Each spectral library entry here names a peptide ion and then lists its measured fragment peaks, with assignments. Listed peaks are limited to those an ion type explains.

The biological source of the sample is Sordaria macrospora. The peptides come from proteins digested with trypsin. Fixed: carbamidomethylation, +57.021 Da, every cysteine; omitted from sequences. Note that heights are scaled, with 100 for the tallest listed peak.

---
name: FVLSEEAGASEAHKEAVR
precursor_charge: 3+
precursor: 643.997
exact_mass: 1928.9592
msms:
  - [1354.664, 48, "y13"]
  - [1225.624, 79, "y12"]
  - [1154.591, 47, "y11"]
  - [1097.577, 14, "y10"]
  - [1026.535, 42, "y9"]
  - [939.507, 12, "y8"]
  - [842.419, 88, "y16++"]
  - [833.409, 11, "b8"]
  - [810.462, 22, "y7"]
  - [785.874, 65, "y15++"]
  - [742.363, 29, "y14++"]
  - [739.426, 19, "y6"]
  - [733.354, 13, "y14-H2O++"]
  - [668.833, 13, "y13-H2O++"]
  - [602.361, 16, "y5"]
  - [577.799, 28, "y11++"]
  - [513.772, 8, "y9++"]
  - [474.268, 12, "y4"]
  - [346.123, 8, "int SEE"]
  - [345.224, 10, "y3"]
  - [247.144, 53, "b2"]
  - [219.149, 100, "a2"]
  - [217.083, 8, "int SE"]
  - [201.124, 8, "int LS"]
  - [175.119, 14, "y1"]
  - [173.129, 8, "int LS-CO"]
Match confidence: 99%

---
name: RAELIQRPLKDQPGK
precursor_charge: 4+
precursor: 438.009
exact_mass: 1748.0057
msms:
  - [1320.767, 10, "b11"]
  - [1302.758, 20, "b11-H2O"]
  - [1279.746, 14, "y11"]
  - [1205.745, 23, "b10"]
  - [1166.667, 36, "y10"]
  - [1149.648, 29, "y10-NH3"]
  - [1077.655, 39, "b9"]
  - [1049.661, 31, "a9"]
  - [875.009, 23, "prec++"]
  - [867.513, 22, "b7"]
  - [660.885, 8, "b11++"]
  - [652.378, 7, "b11-NH3++"]
  - [583.353, 12, "b5"]
  - [544.269, 14, "y5"]
  - [470.271, 100, "b4"]
  - [442.276, 18, "a4"]
  - [412.219, 29, "y4-NH3"]
  - [411.233, 8, "y4-H2O"]
  - [357.187, 72, "b3"]
  - [329.192, 14, "a3"]
  - [301.186, 71, "y3"]
  - [283.176, 7, "b5-H2O++"]
  - [228.146, 9, "b2"]
  - [204.134, 28, "y2"]
  - [186.123, 8, "y2-H2O"]
  - [147.113, 15, "y1"]
  - [130.086, 16, "y1-NH3"]
  - [129.102, 50, "y1-H2O"]
Match confidence: 99%

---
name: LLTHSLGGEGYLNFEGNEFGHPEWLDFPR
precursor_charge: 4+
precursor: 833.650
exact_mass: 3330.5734
msms:
  - [2203.995, 8, "y18"]
  - [2186.969, 6, "y18-NH3"]
  - [2090.937, 35, "y17"]
  - [2073.927, 12, "y17-NH3"]
  - [1976.886, 28, "y16"]
  - [1829.814, 34, "y15"]
  - [1700.770, 43, "y14"]
  - [1511.697, 5, "y12-H2O"]
  - [1400.671, 12, "y11"]
  - [1355.686, 10, "b13"]
  - [1253.605, 19, "y10"]
  - [1241.657, 13, "b12"]
  - [1196.588, 12, "y9"]
  - [1128.569, 53, "b11"]
  - [1110.558, 4, "b11-H2O"]
  - [1100.578, 27, "a11"]
  - [1059.523, 100, "y8"]
  - [1037.457, 6, "y17-NH3++"]
  - [965.503, 48, "b10"]
  - [908.483, 10, "b9"]
  - [906.905, 5, "y15-NH3++"]
  - [906.416, 6, "y15-H2O++"]
  - [779.450, 5, "b8"]
  - [665.402, 5, "b6"]
  - [552.316, 4, "b5"]
  - [534.268, 6, "y4"]
  - [419.239, 33, "y3"]
  - [272.171, 6, "y2"]
Match confidence: 99%